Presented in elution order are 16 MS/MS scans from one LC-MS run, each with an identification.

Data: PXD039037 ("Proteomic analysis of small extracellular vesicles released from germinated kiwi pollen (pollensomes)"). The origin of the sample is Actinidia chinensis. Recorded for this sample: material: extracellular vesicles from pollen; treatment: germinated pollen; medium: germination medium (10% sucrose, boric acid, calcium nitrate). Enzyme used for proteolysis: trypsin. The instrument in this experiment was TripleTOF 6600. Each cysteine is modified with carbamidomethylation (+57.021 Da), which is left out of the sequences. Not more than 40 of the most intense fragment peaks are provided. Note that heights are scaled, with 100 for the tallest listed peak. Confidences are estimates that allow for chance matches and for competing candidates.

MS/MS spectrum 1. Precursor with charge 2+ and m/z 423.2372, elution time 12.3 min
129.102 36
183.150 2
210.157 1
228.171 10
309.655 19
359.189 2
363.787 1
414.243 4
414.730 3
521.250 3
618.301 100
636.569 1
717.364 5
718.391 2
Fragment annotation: b(2) = 228.171; y(6)++ = 309.655; y(7)++ = 359.189; y(5) = 521.250; y(6) = 618.301
Sequence: KVPGGTMR
Certainty: 0.90
Close rivals: -
Calculated mass: 844.4589 Da
Precursor neutral mass: 844.460 Da

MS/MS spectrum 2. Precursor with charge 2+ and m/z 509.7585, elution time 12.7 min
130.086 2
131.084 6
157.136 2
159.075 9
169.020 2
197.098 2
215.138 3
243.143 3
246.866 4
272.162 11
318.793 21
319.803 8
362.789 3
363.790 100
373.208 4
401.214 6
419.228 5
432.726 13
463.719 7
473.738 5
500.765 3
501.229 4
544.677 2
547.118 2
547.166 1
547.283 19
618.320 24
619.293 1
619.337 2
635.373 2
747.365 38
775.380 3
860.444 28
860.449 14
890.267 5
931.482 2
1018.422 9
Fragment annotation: y(1)-NH3 = 130.086; b(2) = 159.075; b(3) = 272.162; y(4)-H2O = 401.214; y(4) = 419.228; parent-H2O++ = 500.765; y(5) = 547.283; y(6) = 618.320; y(7) = 747.365; y(8) = 860.449; y(9) = 931.482
Sequence: SALEAQSGQK
Certainty: 0.90
Close rivals: -
Calculated mass: 1017.5091 Da
From protein: Polyol transporter like (CEY00_Acc31066, A0A2R6PAM5)
Organism: Actinidia chinensis
Precursor neutral mass: 1017.502 Da

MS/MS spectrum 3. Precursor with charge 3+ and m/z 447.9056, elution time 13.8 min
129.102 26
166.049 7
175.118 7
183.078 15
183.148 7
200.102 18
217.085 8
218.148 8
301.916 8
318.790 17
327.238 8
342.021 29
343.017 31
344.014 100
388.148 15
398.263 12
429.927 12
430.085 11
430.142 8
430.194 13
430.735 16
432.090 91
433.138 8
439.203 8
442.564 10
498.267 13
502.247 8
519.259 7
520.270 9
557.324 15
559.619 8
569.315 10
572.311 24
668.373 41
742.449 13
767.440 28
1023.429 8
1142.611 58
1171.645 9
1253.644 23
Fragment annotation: y(1)-H2O = 129.102; b(2)-NH3 = 183.078; b(2) = 200.102; y(2) = 218.148; b(10)++ = 498.267; y(5) = 557.324; y(7) = 742.449; y(11) = 1142.611; y(12)-NH3 = 1253.644
Sequence: AQAEAEGKPIEAK
Certainty: 0.90
Close rivals: -
Calculated mass: 1340.6936 Da
From protein: 60S ribosomal protein L7a (CEY00_Acc04404, A0A2R6R0S2)
Organism: Actinidia chinensis
Precursor neutral mass: 1340.695 Da

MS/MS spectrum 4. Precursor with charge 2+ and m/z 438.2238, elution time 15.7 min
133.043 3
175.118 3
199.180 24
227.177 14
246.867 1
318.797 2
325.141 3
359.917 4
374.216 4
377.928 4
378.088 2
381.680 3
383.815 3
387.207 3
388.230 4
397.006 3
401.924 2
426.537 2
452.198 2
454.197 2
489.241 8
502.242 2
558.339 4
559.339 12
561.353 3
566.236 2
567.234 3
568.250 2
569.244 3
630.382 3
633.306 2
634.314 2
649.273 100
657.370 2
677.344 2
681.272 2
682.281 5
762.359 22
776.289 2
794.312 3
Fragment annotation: imm. C(cam) = 133.043; y(1) = 175.118; a(2) = 199.180; b(2) = 227.177; y(5)++ = 325.141; y(3) = 374.216; y(6)++ = 381.680; b(3) = 387.207; y(4) = 489.241; y(5) = 649.273; y(6) = 762.359
Sequence: ILCDQAR
Certainty: 0.99
Close rivals: -
Calculated mass: 874.4331 Da
From protein: Serine/threonine-protein phosphatase (CEY00_Acc14167, A0A2R6QR10)
Organism: Actinidia chinensis
Precursor neutral mass: 874.433 Da

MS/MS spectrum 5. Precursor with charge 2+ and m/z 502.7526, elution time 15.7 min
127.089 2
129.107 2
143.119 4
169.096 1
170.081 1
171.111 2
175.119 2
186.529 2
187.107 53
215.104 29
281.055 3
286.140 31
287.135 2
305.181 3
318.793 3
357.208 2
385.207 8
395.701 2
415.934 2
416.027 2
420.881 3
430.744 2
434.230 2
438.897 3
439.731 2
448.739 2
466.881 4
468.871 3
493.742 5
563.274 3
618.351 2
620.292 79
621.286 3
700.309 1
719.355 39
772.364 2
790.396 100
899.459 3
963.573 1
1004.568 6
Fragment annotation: int VA-CO = 143.119; int VA = 171.111; a(2) = 187.107; b(2) = 215.104; b(3) = 286.140; y(3) = 305.181; b(4) = 385.207; y(8)++ = 395.701; y(4) = 434.230; parent-H2O++ = 493.742; y(5) = 563.274; y(6) = 620.292; b(7) = 700.309; y(7) = 719.355; y(8) = 790.396
Sequence: DVAVGEESAK
Certainty: 0.90
Close rivals: -
Calculated mass: 1003.4822 Da
From protein: Carbonyl reductase (CEY00_Acc17953, A0A2R6QG51)
Organism: Actinidia chinensis
Precursor neutral mass: 1003.491 Da

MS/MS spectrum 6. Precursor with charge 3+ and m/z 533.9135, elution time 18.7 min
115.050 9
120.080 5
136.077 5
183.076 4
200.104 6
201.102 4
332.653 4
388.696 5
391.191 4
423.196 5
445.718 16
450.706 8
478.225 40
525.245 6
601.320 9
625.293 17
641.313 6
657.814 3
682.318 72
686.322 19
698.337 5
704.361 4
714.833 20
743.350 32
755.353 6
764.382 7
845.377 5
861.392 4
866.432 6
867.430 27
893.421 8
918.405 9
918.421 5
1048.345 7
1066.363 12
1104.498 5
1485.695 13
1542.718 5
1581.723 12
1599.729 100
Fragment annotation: b(2) = 115.050; imm. F = 120.080; imm. Y = 136.077; y(13)++ = 686.322; y(14)++ = 714.833; y(15)++ = 743.350; b(13) = 1104.498; y(15) = 1485.695; y(16) = 1542.718; parent = 1599.729
Sequence: GGGGRGGDGYGRGSSFR
Certainty: 0.90
Close rivals: -
Calculated mass: 1598.7298 Da
From protein: Histidine-rich glycoprotein (CEY00_Acc25713, A0A2R6PPG0)
Organism: Actinidia chinensis
Precursor neutral mass: 1598.719 Da

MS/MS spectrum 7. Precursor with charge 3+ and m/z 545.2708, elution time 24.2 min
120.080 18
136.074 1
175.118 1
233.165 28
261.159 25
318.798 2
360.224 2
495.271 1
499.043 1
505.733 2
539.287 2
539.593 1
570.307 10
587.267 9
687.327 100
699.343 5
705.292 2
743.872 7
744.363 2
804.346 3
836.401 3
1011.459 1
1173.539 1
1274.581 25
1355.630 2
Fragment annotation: imm. F = 120.080; imm. Y = 136.074; y(1) = 175.118; a(2) = 233.165; b(2) = 261.159; b(3) = 360.224; y(9)++ = 505.733; parent-NH3+++ = 539.593; y(5) = 570.307; y(10)++ = 587.267; y(12)++ = 687.327; y(6) = 699.343; y(13)++ = 743.872; y(7) = 836.401; y(10) = 1173.539; y(11) = 1274.581; y(12)-H2O = 1355.630
Sequence: FLVTYSSHEPSNPR
Certainty: 0.99
Close rivals: -
Calculated mass: 1632.7896 Da
Precursor neutral mass: 1632.791 Da

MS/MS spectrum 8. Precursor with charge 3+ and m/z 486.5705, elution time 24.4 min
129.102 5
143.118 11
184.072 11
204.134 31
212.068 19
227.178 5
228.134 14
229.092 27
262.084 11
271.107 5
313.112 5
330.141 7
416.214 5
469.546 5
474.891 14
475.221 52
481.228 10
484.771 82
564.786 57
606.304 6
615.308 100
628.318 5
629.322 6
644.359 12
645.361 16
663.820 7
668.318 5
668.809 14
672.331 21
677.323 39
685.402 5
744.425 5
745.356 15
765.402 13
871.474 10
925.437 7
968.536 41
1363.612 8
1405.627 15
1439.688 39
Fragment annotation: y(1)-H2O = 129.102; y(2) = 204.134; b(2)-NH3 = 212.068; b(2) = 229.092; int TC = 262.084; b(3)-NH3 = 313.112; b(3) = 330.141; y(4) = 416.214; y(8)++ = 484.771; y(9)++ = 564.786; y(10)-H2O++ = 606.304; y(10)++ = 615.308; y(11)-NH3++ = 663.820; y(11)++ = 672.331; y(6) = 685.402; int PWLRPD = 765.402; y(7) = 871.474; y(8) = 968.536
Sequence: NNTCPWLRPDGK
Certainty: 0.99
Close rivals: -
Calculated mass: 1456.6881 Da
Precursor neutral mass: 1456.690 Da

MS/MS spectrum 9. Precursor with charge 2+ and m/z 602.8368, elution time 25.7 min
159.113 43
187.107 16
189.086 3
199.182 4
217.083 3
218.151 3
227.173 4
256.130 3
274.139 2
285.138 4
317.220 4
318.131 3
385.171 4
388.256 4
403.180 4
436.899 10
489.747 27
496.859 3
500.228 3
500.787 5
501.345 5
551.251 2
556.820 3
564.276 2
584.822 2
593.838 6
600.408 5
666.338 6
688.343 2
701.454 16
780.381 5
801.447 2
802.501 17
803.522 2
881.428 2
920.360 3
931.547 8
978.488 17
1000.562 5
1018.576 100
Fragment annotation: a(2) = 159.113; b(2) = 187.107; int SE-CO = 189.086; int SE = 217.083; y(2) = 218.151; b(3)-H2O = 256.130; b(3) = 274.139; y(3) = 317.220; int SET = 318.131; b(4)-H2O = 385.171; y(4) = 388.256; b(4) = 403.180; y(10)-H2O++ = 500.787; y(5) = 501.345; parent-H2O++ = 593.838; y(6) = 600.408; y(7) = 701.454; y(8) = 802.501; y(9) = 931.547; y(10)-H2O = 1000.562; y(10) = 1018.576
Sequence: SVSETTVIAVAK
Certainty: 0.90
Close rivals: -
Calculated mass: 1203.6711 Da
Precursor neutral mass: 1203.659 Da

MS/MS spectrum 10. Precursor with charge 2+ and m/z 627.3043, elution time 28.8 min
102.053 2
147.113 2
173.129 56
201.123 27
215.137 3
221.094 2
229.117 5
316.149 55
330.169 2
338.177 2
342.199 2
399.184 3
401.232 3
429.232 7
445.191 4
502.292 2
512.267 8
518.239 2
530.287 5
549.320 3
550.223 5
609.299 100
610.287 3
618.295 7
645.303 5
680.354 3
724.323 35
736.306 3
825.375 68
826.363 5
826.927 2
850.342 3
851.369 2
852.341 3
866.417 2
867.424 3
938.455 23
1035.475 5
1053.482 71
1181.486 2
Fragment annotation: a(2) = 173.129; b(2) = 201.123; int LT = 215.137; int LD = 229.117; b(3) = 316.149; y(2) = 338.177; int LDL = 342.199; b(4) = 429.232; int DLTD = 445.191; b(5)-H2O = 512.267; y(9)-H2O++ = 518.239; b(5) = 530.287; y(5) = 609.299; parent-H2O++ = 618.295; b(6) = 645.303; y(6) = 724.323; y(7) = 825.375; y(8) = 938.455; y(9)-H2O = 1035.475; y(9) = 1053.482
Sequence: SLDLTDPSSYR
Certainty: 0.99
Close rivals: -
Calculated mass: 1252.5935 Da
From protein: BEACH domain-containing protein (CEY00_Acc14608, A0A2R6QSA9)
Organism: Actinidia chinensis
Precursor neutral mass: 1252.594 Da
Likely co-fragmented peptide: AHQLVMEGYNWCQDK (3+), giving y(1) = 147.113; y(4) = 550.223; b(6) = 680.354; y(5) = 736.306; b(8) = 866.417

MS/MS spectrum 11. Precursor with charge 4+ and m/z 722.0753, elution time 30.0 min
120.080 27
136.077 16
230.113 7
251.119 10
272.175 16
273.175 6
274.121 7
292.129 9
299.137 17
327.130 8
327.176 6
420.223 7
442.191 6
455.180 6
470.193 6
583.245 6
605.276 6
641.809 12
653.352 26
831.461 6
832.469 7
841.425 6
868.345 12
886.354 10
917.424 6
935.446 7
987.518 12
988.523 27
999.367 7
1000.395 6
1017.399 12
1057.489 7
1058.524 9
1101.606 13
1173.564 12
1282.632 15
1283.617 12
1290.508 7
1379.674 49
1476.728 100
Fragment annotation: imm. F = 120.080; imm. Y = 136.077; y(2) = 272.175; int YQ = 292.129; a(2) = 299.137; b(2) = 327.130; y(5)++ = 327.176; int PPPQ = 420.223; int PQSE = 442.191; b(5) = 583.245; y(11)++ = 641.809; y(5) = 653.352; y(7) = 841.425; b(8)-H2O = 868.345; b(8) = 886.354; b(9) = 1017.399; y(9) = 1057.489; y(11) = 1282.632; b(12)-H2O = 1290.508; y(12) = 1379.674; y(13) = 1476.728
Sequence: YYQAGSSEMFGSTPPPQSESTPFHPR
Certainty: 0.90
Close rivals: -
Calculated mass: 2884.2763 Da
Precursor neutral mass: 2884.272 Da

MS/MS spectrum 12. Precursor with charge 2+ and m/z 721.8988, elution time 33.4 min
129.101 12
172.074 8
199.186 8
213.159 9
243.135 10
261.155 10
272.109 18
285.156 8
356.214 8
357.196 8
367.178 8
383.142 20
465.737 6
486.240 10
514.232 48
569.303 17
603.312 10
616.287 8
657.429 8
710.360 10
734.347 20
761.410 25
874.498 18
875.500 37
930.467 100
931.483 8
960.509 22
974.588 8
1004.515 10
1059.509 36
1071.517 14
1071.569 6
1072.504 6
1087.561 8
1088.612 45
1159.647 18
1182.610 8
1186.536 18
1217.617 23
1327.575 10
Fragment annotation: y(1)-H2O = 129.101; b(2) = 172.074; y(2) = 261.155; b(3) = 285.156; b(6) = 569.303; y(7) = 761.410; y(8) = 874.498
Sequence: GNIANVISTIQANK
Certainty: 0.90
Close rivals: -
Calculated mass: 1441.7889 Da
From protein: Eukaryotic translation initiation factor 3 subunit M (CEY00_Acc04050, A0A2R6RUF9)
Organism: Actinidia chinensis
Precursor neutral mass: 1441.783 Da

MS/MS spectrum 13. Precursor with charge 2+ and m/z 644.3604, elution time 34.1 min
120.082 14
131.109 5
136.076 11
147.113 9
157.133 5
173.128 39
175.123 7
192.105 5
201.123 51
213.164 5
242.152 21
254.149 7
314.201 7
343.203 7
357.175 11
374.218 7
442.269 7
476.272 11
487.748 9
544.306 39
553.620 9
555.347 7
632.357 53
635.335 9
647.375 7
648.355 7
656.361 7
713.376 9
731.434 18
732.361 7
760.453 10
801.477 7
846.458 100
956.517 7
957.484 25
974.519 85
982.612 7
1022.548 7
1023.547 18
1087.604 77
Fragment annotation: y(1) = 147.113; a(2) = 173.128; b(2) = 201.123; int LQ = 242.152; int LQD = 357.175; b(4) = 442.269; y(4) = 476.272; y(10)++ = 544.306; y(6) = 632.357; b(6) = 656.361; b(7) = 713.376; y(7) = 731.434; y(8) = 846.458; y(9)-H2O = 956.517; y(9)-NH3 = 957.484; y(9) = 974.519; y(10) = 1087.604
Sequence: SILQDVGVTDLK
Certainty: 0.99
Close rivals: -
Calculated mass: 1286.7082 Da
From protein: Diphosphomevalonate decarboxylase (CEY00_Acc24621, A0A2R6PW96)
Organism: Actinidia chinensis
Precursor neutral mass: 1286.706 Da

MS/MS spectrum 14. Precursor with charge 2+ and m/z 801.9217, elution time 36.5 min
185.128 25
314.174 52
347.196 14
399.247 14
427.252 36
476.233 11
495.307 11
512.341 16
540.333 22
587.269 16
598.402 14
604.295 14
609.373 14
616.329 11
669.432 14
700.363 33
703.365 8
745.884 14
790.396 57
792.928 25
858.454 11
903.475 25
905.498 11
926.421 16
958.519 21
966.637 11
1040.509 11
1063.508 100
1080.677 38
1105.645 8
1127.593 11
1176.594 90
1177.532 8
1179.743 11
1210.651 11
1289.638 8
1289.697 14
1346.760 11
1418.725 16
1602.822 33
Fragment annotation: b(2) = 185.128; b(3) = 314.174; y(3) = 347.196; b(4) = 427.252; y(4) = 476.233; a(5) = 512.341; b(5) = 540.333; y(5)-NH3 = 587.269; y(5) = 604.295; b(6) = 700.363; y(6) = 703.365; y(7) = 790.396; parent-H2O++ = 792.928; y(8) = 903.475; y(9) = 1063.508; b(10) = 1127.593; y(10) = 1176.594; y(11) = 1289.697; y(12) = 1418.725
Sequence: LAELLCLSVQEAEK
Certainty: 0.99
Close rivals: -
Calculated mass: 1601.8335 Da
From protein: 26S proteasome non-ATPase regulatory subunit 12 A like (CEY00_Acc08096, A0A2R6RDR1)
Organism: Actinidia chinensis
Precursor neutral mass: 1601.829 Da

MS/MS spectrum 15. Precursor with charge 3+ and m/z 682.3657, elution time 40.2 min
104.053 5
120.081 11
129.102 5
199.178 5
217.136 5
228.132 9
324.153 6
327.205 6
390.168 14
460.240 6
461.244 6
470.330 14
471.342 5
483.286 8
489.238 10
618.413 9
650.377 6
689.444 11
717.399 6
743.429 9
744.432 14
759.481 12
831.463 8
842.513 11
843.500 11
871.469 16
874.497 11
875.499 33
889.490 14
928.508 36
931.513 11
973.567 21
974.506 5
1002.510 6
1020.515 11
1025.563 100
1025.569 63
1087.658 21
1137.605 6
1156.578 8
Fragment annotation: imm. M = 104.053; imm. F = 120.081; b(2) = 228.132; int PPE = 324.153; b(3) = 327.205; b(5) = 483.286; b(7) = 717.399; y(7) = 831.463; b(9)-H2O = 871.469; b(9) = 889.490; y(8) = 928.508; b(10)-H2O = 1002.510; b(10) = 1020.515; y(9) = 1025.563
Sequence: VQVGVFSATMPPEALEITR
Certainty: 0.90
Close rivals: -
Calculated mass: 2044.0663 Da
Precursor neutral mass: 2044.075 Da

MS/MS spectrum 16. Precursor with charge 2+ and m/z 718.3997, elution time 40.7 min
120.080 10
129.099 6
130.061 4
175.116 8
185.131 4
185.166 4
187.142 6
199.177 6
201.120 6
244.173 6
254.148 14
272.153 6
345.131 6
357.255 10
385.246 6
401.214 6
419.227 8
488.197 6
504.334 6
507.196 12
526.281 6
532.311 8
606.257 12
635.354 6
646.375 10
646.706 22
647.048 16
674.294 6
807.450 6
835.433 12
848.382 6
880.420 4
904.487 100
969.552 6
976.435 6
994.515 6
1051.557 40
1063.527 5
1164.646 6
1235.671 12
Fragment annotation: imm. F = 120.080; y(1) = 175.116; b(2) = 201.120; b(3)-H2O = 254.148; b(4) = 385.246; int SALF = 419.227; y(8)++ = 526.281; b(5) = 532.311; y(6) = 807.450; y(7) = 904.487; y(8) = 1051.557; y(9) = 1164.646; y(10) = 1235.671
Sequence: LSALFPYNIEIR
Certainty: 0.99
Close rivals: -
Calculated mass: 1434.7871 Da
From protein: Spastin like (CEY00_Acc28808, A0A2R6PHW5)
Organism: Actinidia chinensis
Precursor neutral mass: 1434.785 Da